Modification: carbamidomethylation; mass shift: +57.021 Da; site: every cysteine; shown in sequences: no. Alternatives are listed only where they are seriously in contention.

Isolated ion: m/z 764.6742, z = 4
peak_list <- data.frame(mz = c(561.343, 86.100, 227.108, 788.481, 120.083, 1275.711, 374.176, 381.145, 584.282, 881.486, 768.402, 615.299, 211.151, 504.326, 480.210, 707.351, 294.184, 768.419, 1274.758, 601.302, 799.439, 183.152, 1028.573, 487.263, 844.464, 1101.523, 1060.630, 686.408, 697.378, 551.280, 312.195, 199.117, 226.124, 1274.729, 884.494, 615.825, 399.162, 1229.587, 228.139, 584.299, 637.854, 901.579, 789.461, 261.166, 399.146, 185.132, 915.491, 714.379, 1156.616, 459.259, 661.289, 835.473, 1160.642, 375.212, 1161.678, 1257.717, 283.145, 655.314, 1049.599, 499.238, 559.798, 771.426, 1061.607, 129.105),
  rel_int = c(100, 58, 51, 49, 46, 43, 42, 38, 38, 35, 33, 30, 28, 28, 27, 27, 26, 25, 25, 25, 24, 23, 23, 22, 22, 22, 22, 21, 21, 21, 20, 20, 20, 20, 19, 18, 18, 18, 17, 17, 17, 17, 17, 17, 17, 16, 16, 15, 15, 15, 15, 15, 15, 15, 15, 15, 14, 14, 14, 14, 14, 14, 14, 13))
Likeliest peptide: LAPSRQDIFQEQLAAIPEFLNIGPLFK (prob. 90%)
Modified residues: none | Monoisotopic mass: 3054.6542 Da | Share of listed intensity explained: 43% | Organism: Homo sapiens | Measured neutral mass: 3054.668 Da
Annotation:
| m/z | ion |
|---|---|
| 86.10 | immonium L/I |
| 120.08 | immonium F |
| 185.13 | b2+ |
| 294.18 | y2+ |
| 374.18 | PEF internal |
| 504.33 | y4+ |
| 561.34 | y5+ |
| 584.28 | PSRQD internal |
| 601.30 | PEFLN internal |
| 637.85 | y11++ |
| 707.35 | b12++ |
| 768.40 | b7+ |
| 771.43 | y7-NH3+ |
| 788.48 | y7+ |
| 799.44 | b14++ |
| 881.49 | b8+ |
| 1028.57 | b9+ |
| 1156.62 | b10+ |
| 1160.64 | y10-NH3+ |
| 1257.72 | y11-NH3+ |
| 1274.73 | y11+ |

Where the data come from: The sample was prepared from Homo sapiens. Conditions of this sample: strain: 585A1 induced pluripotent stem cell line; material: cells. The protease used was trypsin. MS instrument: TripleTOF 5600.